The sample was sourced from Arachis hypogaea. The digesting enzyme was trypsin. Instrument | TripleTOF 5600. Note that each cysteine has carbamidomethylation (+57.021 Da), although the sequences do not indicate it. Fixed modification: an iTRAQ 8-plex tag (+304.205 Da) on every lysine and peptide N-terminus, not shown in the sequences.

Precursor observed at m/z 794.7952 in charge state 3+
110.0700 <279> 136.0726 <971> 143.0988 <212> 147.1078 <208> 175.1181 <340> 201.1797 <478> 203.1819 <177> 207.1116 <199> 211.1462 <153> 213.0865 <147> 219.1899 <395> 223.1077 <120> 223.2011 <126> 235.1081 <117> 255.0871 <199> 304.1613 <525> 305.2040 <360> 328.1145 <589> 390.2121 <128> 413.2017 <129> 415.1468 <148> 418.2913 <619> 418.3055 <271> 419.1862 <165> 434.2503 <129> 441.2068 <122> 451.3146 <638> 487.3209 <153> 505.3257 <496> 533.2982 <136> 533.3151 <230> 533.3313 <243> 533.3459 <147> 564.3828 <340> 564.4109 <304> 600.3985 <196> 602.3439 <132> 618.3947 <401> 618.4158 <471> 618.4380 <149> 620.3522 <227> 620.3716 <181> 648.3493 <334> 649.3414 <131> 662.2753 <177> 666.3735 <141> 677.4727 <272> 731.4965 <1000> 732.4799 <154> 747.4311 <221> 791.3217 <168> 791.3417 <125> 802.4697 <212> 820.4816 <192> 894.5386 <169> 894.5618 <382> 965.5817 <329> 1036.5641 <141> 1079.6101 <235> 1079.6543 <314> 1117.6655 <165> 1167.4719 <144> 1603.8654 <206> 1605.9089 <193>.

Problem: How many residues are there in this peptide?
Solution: 16 amino acid residues.

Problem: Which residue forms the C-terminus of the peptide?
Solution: Lysine, K.

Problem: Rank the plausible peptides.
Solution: ISLLYANVSPDDILLK [99%]

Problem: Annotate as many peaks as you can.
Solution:
| m/z | ion |
|---|---|
| 328.1145 | int(PDD) |
| 415.1468 | int(SPDD) |
| 418.2913 | b1 |
| 451.3146 | y1 |
| 487.3209 | b2-H2O |
| 505.3257 | b2 |
| 564.4109 | y2 |
| 600.3985 | b3-H2O |
| 618.4158 | b3 |
| 731.4965 | b4 |
| 894.5618 | b5 |
| 965.5817 | b6 |
| 1079.6543 | b7 |
| 1117.6655 | y7 |

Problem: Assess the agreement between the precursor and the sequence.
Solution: Calculated m/z 794.8083 implies an error of -16.5 ppm.

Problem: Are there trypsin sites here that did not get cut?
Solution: None present.

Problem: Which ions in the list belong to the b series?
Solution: b1, b2, b3, b4, b5, b6 and b7.

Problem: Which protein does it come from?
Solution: NADH-cytochrome b5 reductase (Ahy_B10g100658, A0A444WXE2), residues 227 to 242.